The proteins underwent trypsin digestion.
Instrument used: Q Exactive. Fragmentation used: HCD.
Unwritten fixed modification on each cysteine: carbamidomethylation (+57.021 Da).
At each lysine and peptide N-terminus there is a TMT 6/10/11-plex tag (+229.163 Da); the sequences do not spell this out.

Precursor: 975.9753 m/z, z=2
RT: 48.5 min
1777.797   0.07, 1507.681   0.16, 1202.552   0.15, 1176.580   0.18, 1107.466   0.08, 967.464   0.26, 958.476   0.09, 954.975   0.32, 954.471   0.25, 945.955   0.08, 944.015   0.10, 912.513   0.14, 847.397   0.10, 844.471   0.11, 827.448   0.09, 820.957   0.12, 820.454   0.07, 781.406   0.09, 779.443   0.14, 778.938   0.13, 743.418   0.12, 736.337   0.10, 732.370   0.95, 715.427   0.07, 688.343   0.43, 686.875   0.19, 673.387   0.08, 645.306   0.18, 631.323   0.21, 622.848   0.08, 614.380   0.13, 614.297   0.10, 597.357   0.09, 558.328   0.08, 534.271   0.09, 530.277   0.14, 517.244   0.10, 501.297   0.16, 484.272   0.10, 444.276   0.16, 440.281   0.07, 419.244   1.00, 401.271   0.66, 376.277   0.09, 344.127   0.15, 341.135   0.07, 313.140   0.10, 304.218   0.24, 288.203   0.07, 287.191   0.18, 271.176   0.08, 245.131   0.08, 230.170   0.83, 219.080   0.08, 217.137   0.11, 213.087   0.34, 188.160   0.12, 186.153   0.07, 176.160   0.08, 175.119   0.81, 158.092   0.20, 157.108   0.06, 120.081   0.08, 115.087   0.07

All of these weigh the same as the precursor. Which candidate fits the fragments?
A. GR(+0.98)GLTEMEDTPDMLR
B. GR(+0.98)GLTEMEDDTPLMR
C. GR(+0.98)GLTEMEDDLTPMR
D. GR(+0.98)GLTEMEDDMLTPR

The answer is A, GR(+0.98)GLTEMEDTPDMLR. A count of matched b and y ions gives 14 for A, 12 for B, 11 for C and 11 for D.

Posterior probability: 0.90
Labelled peaks:
y1 +R 175.119
y2 +L 288.203
y3 +M 419.244
y4 +D 534.271
y5 +P 631.323
y6 +T 732.370
y7 +D 847.397
y13 1507.681
b1 +G 287.191
b2 +R(+0.98) 444.276
b3 +G 501.297
b4 +L 614.380
b5 +T 715.427
b6 +E 844.471
y1-H2O 157.108
y1-NH3 158.092
y2-NH3 271.176
y4-NH3 517.244
y5-NH3 614.297
b3-NH3 484.272
b4-NH3 597.357
b6-NH3 827.448
b7-NH3 958.476
b9-NH3 1202.552
precursor-NH3^2 967.464
internal PD 213.087
internal ML-CO 217.137
internal ML 245.131
internal PDM 344.127
tag ion 230.170